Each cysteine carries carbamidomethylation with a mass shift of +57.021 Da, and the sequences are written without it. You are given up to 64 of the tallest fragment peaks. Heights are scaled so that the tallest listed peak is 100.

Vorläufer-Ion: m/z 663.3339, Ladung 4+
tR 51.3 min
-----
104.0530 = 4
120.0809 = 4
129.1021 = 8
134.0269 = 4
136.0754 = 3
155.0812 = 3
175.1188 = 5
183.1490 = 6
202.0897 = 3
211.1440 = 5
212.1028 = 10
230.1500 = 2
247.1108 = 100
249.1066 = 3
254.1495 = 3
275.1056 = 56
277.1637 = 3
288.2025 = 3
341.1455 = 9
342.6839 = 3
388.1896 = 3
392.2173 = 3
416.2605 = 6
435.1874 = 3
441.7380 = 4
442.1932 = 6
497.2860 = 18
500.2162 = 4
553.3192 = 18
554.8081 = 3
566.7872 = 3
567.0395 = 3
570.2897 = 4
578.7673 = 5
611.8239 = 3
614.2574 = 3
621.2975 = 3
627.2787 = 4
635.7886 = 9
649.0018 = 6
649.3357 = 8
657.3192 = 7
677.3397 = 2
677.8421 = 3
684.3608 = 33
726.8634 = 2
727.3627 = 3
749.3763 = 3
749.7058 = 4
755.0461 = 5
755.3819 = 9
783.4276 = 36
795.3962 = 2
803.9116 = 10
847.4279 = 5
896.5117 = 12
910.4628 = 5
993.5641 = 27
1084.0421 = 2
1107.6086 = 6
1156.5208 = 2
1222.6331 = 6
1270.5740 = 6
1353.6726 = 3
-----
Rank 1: no confident match
Observed mass: 2649.306 Da

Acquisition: Source organism: Homo sapiens. Conditions of this sample: material: right atrium biopsy; clinical group: mitral valve regurgitation; fraction: 1. The sample was digested using trypsin. Mass spectrometer Q Exactive, fragmentation HCD.